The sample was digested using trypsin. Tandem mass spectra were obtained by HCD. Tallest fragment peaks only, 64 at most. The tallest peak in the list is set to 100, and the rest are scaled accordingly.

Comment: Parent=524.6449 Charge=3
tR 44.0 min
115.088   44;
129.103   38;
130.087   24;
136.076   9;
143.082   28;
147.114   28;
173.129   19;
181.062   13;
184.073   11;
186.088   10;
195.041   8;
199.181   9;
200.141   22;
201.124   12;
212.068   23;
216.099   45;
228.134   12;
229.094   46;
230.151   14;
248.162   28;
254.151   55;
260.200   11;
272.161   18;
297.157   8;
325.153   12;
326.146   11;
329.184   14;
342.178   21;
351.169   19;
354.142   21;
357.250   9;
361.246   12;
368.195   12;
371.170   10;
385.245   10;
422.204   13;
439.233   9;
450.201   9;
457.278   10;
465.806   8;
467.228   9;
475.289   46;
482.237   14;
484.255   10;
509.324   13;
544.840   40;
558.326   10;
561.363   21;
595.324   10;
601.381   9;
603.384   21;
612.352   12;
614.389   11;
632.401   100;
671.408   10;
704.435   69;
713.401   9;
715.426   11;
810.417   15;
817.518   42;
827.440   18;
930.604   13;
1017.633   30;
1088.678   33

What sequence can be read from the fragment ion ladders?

Precursor m/z 524.6449, charge 3+, neutral mass 1570.913 Da.

From the C-terminus, the y series, with water plus one proton (19.018) as its origin:
y1 147.114: +128.096 = K
y2 260.200: +113.086 = L/I
y4 475.289: +215.089 = a mass that would fit N + T, or Q + S
y5 603.384: +128.095 = K
y6 704.435: +101.051 = T
y7 817.518: +113.083 = L/I
y8 930.604: +113.086 = L/I
y9 1017.633: +87.029 = S
y10 1088.678: +71.045 = A
From the last y ion to the intact peptide (MH+): 483.24 = a gap, left open

Reading the b ions from the N-terminus, with a proton (1.007) as the start:
b2 143.082: +142.075 = perhaps A + A
b4 371.170: +228.088 = a mass that would fit M + P, or N + N
b5 484.255: +113.085 = L/I

From these steps alone: {142.075}{228.088}LASLLTK{215.089}LK. L stands for leucine or isoleucine, which have the same mass.

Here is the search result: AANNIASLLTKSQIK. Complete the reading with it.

142.075 = AA (calculated 142.074)
228.088 = NN (calculated 228.086)
215.089 = SQ (calculated 215.091)
Total: 1570.904 Da calculated, 1570.913 Da from the precursor.

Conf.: high
Peak identities: 147.114 -> y1, 260.200 -> y2, 475.289 -> y4, 603.384 -> y5, 704.435 -> y6, 817.518 -> y7, 930.604 -> y8, 465.806 -> y8++, 1017.633 -> y9, 509.324 -> y9++, 1088.678 -> y10, 544.840 -> y10++, 601.381 -> y11++, 715.426 -> y13++, 143.082 -> b2, 371.170 -> b4, 484.255 -> b5, 129.103 -> y1-H2O, 130.087 -> y1-NH3, 457.278 -> y4-H2O, 354.142 -> b4-NH3, 467.228 -> b5-NH3, 115.088 -> a2, 173.129 -> int(SL-CO), 186.088 -> int(AN), 200.141 -> int(NI-CO), 201.124 -> int(SL), 216.099 -> int(SQ), 228.134 -> int(NI), 229.094 -> int(NN), 230.151 -> int(TK), 254.151 -> int(IAS-H2O), 272.161 -> int(IAS), 329.184 -> int(SQI), 342.178 -> int(NNI), 385.245 -> int(IASL)